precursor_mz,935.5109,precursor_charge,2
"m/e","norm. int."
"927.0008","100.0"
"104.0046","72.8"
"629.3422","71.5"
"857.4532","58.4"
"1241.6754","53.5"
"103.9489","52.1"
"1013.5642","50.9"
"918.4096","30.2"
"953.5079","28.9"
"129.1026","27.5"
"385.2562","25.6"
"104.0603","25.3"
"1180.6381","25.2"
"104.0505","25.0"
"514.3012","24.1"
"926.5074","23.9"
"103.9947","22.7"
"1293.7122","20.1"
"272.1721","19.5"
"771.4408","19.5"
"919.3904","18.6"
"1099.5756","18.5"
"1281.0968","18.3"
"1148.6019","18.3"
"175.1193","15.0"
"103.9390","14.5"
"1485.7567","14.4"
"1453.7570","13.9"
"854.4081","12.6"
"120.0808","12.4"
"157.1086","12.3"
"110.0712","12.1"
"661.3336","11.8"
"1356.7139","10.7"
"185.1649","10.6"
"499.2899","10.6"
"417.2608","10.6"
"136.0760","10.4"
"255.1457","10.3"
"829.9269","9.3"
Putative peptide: RFLPDIDLEKEEIPR, probability 0.99
Elemental formula: C84H136N22O26
Calculated monoisotopic mass: 1868.9996 Da
Precursor error: +4.1 ppm
Backbone bonds with an ion: 8 of 14
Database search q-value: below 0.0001
Source protein: CDC48 cell division cycle protein family member (MMP0176, Q6M0U2)
Residues: 455-469
Peak annotations:
120.0808: imm. F
157.1086: y1-H2O
175.1193: y1
255.1457: y2-NH3
272.1721: y2
385.2562: y3
417.2608: b3
514.3012: y4
629.3422: b5
771.4408: y6
857.4532: b7
926.5074: p-H2O^2+
927.0008: p-NH3^2+
953.5079: b8-NH3
1013.5642: y8
1099.5756: b9
1241.6754: y10
1356.7139: b11
1453.7570: y12
1485.7567: b12

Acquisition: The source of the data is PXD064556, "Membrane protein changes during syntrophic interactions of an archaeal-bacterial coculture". The study covers Nitratidesulfovibrio vulgaris str. Hildenborough and Methanococcus maripaludis S2. Sample details: treatment: monoculture; material: whole cells; medium: CCMA medium, anaerobic, 37 °C; time: stationary phase. The peptides come from proteins digested with trypsin. How were the spectra acquired? On Orbitrap Exploris 480, using HCD.